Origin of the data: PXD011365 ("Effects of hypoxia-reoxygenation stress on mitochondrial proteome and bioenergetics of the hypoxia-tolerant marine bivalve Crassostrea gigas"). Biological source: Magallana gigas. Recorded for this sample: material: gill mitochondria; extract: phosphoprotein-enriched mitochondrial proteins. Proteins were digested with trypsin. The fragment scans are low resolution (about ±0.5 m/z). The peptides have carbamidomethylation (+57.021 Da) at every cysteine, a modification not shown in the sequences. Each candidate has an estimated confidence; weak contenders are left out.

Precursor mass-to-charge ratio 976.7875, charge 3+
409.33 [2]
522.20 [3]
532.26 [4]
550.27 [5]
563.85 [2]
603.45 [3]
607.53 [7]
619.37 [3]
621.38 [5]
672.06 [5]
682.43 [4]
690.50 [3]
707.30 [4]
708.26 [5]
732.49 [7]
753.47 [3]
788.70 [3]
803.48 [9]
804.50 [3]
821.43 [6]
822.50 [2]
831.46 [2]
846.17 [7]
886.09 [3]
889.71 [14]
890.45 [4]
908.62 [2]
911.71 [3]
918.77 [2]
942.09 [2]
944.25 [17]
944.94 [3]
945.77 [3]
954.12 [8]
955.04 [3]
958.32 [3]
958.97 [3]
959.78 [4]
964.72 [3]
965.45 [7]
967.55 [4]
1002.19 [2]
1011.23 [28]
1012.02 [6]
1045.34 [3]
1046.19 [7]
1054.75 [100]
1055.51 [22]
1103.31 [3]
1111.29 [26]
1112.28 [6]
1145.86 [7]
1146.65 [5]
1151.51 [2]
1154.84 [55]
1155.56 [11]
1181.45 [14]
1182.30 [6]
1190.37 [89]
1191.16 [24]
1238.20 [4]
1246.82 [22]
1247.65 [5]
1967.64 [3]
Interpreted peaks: {"682.43": "y5", "753.47": "y6", "563.85": "y9²⁺", "607.53": "y10²⁺", "672.06": "y11²⁺", "846.17": "y14²⁺", "889.71": "y15²⁺", "954.12": "y16²⁺", "1011.23": "y17²⁺", "1054.75": "y18²⁺", "1111.29": "y19²⁺", "1154.84": "y20²⁺", "1190.37": "y21²⁺", "1246.82": "y22²⁺", "550.27": "b5", "621.38": "b6", "708.26": "b7", "821.43": "b8", "908.62": "b9", "1151.51": "b11", "532.26": "b5-H2O", "803.48": "b8-H2O", "890.45": "b9-H2O", "1181.45": "y21-H2O²⁺ or y21-NH3²⁺", "804.50": "b8-H2O M+1", "822.50": "b8 M+1"}
Peptide matches:
  ASDYIASLSNESNYAESPYLAYTDKR	high
Chemical formula: C128H190N32O47
Monoisotopic mass: 2927.3461 Da
Mass error: -1.9 ppm
Cleavages seen: 14 of 25
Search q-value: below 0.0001
Measured neutral mass: 2927.341 Da
Residues whose order the peaks leave open: A1-Y4, N13-A15, P18-L20, Y22-R26